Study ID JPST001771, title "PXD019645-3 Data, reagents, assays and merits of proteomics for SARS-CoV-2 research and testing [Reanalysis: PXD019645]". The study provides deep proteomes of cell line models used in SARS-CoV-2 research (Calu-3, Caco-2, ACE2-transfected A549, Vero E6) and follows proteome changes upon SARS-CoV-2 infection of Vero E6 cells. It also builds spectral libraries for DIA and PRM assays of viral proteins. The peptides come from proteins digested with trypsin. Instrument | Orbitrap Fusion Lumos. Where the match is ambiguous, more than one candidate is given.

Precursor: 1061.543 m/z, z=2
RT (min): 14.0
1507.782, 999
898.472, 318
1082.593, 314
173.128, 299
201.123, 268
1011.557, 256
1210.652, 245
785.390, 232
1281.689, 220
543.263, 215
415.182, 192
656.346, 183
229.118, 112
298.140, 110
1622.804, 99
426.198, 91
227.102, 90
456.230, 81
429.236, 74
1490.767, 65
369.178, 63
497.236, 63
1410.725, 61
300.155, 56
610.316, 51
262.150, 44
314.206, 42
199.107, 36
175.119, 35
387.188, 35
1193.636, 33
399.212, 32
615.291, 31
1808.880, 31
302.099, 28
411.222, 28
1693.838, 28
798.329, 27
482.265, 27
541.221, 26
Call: SILDADPEAQALLEISGHSR (prob. 99%)
Modifications: none
Formula: C90H148N26O33
Explained intensity: 98%
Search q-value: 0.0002
Neutral mass: 2121.071 Da
Fragment assignments: 175.119 = y1 +R, 262.150 = y2 +S, 399.212 = y3 +H, 456.230 = y4 +G, 543.263 = y5 +S, 656.346 = y6 +I, 785.390 = y7 +E, 898.472 = y8 +L, 1011.557 = y9 +L, 1082.593 = y10 +A, 1210.652 = y11 +Q, 1281.689 = y12 +A, 1410.725 = y13 +E, 1507.782 = y14 +P, 1622.804 = y15 +D, 1693.838 = y16 +A, 1808.880 = y17 +D, 201.123 = b2 +SI, 314.206 = b3 +L, 429.236 = b4 +D, 615.291 = b6 +AD, 1193.636 = y11-17, 1490.767 = y14-17, 411.222 = b4-18, 482.265 = b5-18, 173.128 = a2, 199.107 = int PE-28, 227.102 = int PE, 229.118 = int LD, 298.140 = int PEA, 300.155 = int LDA, 302.099 = int DAD, 387.188 = int EISG, 415.182 = int LDAD, 426.198 = int PEAQ, 497.236 = int PEAQA, 610.316 = int PEAQAL